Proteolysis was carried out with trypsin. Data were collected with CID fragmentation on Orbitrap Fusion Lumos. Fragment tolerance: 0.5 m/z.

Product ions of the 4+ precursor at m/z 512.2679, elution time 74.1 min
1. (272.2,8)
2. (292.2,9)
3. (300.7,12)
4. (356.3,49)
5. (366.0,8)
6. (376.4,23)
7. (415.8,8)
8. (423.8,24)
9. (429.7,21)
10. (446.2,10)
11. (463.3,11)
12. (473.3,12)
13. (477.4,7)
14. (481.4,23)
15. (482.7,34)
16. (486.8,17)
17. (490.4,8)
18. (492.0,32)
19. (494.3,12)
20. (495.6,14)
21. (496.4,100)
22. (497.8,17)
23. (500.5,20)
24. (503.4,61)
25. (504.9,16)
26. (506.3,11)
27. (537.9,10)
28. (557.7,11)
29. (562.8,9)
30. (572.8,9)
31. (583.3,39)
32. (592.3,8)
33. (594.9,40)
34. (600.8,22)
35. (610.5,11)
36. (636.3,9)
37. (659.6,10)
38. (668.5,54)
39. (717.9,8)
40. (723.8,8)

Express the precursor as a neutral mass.
2045.042 Da, obtained as 4 × (m/z − 1.00728).

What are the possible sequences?
(+229.16)-SEHQFNIDSM(+15.99)VHK(+229.16)
Match confidence: 99%

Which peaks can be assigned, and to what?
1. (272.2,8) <unassigned>
2. (292.2,9) <b3²⁺>
3. (300.7,12) <unassigned>
4. (356.3,49) <b4²⁺>
5. (366.0,8) <unassigned>
6. (376.4,23) <y1>
7. (415.8,8) <unassigned>
8. (423.8,24) <unassigned>
9. (429.7,21) <b5²⁺>
10. (446.2,10) <b2>
11. (463.3,11) <unassigned>
12. (473.3,12) <unassigned>
13. (477.4,7) <unassigned>
14. (481.4,23) <y6²⁺>
15. (482.7,34) <unassigned>
16. (486.8,17) <b6²⁺>
17. (490.4,8) <unassigned>
18. (492.0,32) <unassigned>
19. (494.3,12) <unassigned>
20. (495.6,14) <unassigned>
21. (496.4,100) <unassigned>
22. (497.8,17) <unassigned>
23. (500.5,20) <unassigned>
24. (503.4,61) <unassigned>
25. (504.9,16) <unassigned>
26. (506.3,11) <unassigned>
27. (537.9,10) <y7²⁺>
28. (557.7,11) <unassigned>
29. (562.8,9) <unassigned>
30. (572.8,9) <unassigned>
31. (583.3,39) <b3>
32. (592.3,8) <unassigned>
33. (594.9,40) <y8²⁺>
34. (600.8,22) <b8²⁺>
35. (610.5,11) <unassigned>
36. (636.3,9) <unassigned>
37. (659.6,10) <unassigned>
38. (668.5,54) <y9²⁺>
39. (717.9,8) <b10²⁺>
40. (723.8,8) <unassigned>

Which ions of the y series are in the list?
y1, y6, y7, y8 and y9.

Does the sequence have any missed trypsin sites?
No, none.

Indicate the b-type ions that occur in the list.
b2, b3, b4, b5, b6, b8 and b10.